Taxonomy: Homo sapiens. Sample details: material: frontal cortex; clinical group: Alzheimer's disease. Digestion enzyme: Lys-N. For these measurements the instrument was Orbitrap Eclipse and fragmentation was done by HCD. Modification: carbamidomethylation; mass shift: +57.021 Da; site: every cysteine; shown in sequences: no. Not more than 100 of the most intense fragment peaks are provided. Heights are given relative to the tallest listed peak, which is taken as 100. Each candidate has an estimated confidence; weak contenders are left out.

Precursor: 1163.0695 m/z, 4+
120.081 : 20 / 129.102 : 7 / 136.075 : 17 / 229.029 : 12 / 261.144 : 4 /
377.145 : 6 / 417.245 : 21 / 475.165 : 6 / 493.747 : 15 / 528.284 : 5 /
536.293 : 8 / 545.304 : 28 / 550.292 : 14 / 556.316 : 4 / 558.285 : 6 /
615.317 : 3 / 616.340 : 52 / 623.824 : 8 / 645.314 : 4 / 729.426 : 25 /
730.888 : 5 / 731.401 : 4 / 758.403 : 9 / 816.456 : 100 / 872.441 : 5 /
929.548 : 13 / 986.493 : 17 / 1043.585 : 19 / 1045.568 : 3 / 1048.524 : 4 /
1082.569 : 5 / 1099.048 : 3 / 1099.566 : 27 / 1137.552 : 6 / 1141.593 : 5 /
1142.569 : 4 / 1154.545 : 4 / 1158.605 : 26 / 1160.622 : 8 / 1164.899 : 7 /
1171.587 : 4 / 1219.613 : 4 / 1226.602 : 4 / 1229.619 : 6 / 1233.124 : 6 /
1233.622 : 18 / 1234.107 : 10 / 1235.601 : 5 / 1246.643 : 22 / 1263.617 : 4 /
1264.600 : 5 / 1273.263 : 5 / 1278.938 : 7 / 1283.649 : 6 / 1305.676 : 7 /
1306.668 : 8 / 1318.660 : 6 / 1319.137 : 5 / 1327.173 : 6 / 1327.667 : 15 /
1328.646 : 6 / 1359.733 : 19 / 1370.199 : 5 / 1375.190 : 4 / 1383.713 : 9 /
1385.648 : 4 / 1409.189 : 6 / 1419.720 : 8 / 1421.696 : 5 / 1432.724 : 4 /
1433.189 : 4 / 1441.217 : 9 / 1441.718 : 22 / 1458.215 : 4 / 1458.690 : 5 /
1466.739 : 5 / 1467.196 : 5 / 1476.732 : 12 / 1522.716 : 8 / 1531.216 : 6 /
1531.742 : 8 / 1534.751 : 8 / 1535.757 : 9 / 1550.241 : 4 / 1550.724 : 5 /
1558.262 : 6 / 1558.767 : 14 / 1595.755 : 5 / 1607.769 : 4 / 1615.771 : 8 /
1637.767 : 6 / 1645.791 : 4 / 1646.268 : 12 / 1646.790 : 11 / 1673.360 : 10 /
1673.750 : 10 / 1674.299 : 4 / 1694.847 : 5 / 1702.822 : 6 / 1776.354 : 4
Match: KSVNESLNNLFITEEDYQALRTSIDAYDNFDNISLAQRLE
Match confidence: confident
Chemical formula: C202H314N54O72; Precursor error: -1.7 ppm; Protein: Clathrin heavy chain 1 (CLTC, Q00610); Order not shown by the fragments: K1-E5, E14-R21, L39-E40
Explained peaks:
  120.081 F immonium
  136.075 Y immonium
  261.144 y2
  377.145 int(DNF)
  417.245 y3
  475.165 int(TEED)
  493.747 b9^2
  528.284 y4-NH3
  545.304 y4
  550.292 b10^2
  558.285 b5
  615.317 b11-NH3^2
  616.340 y5
  623.824 b11^2
  645.314 b6
  729.426 y6
  730.888 b13^2
  758.403 b7
  816.456 y7
  872.441 b8
  929.548 y8
  986.493 b9
  1043.585 y9
  1099.566 b10
  1141.593 y10-NH3
  1158.605 y10
  1229.619 b11-NH3
  1233.124 b21^2
  1246.643 b11
  1283.649 b22^2
  1305.676 y11
  1318.660 b23-NH3^2
  1327.173 b23^2
  1327.667 b23^2 13C
  1359.733 b12
  1375.190 b24-NH3^2
  1383.713 b24^2
  1419.720 y12
  1441.217 b25^2
  1441.718 b25^2 13C
  1476.732 b26^2
  1534.751 y13
  1535.757 y13 13C
  1558.262 b27^2
  1558.767 b27^2 13C
  1615.771 b28^2
  1645.791 y28^2